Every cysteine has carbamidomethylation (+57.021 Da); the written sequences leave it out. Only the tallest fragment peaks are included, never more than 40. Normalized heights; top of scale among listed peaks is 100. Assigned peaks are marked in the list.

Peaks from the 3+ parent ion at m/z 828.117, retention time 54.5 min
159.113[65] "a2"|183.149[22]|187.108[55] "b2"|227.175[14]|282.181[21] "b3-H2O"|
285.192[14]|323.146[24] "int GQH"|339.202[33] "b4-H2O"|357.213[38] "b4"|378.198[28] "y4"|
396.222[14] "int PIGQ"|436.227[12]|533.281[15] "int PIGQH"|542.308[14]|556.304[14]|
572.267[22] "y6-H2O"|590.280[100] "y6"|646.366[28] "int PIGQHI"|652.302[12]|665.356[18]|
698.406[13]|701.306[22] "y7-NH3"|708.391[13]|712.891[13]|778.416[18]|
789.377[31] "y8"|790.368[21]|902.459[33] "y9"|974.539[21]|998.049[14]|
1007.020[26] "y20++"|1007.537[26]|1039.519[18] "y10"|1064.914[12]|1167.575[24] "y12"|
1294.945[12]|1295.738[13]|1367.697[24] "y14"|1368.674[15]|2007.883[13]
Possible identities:
* SVLGLPIGQHISIGAHLAQPDGSSK (90%)
Formula: C109H180N32O34 | Theoretical neutral mass: 2481.3340 Da | Protein match: NADH-cytochrome b5 reductase (MMYC01_205083, A0A175W3S3) | Residues: 89-113 | Protein's organism: Madurella mycetomatis | Order taken from the database: S1-V2, L3-G4, P6-I11, S12-I13, G14-A15, A18-Q19, P20-D21, G22-K25

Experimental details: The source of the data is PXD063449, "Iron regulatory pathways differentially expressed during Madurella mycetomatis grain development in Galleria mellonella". Sample origin: Madurella mycetomatis. Recorded for this sample: strain: MM55; material: mycelia; treatment: iron limitation; time: 7 days; medium: iron-deplete yeast nitrogen base with glucose and glutamine, pH 6.5; extract: SDS lysate, FASP tryptic digest. Digestion: trypsin. Run on Q Exactive, fragmented with HCD.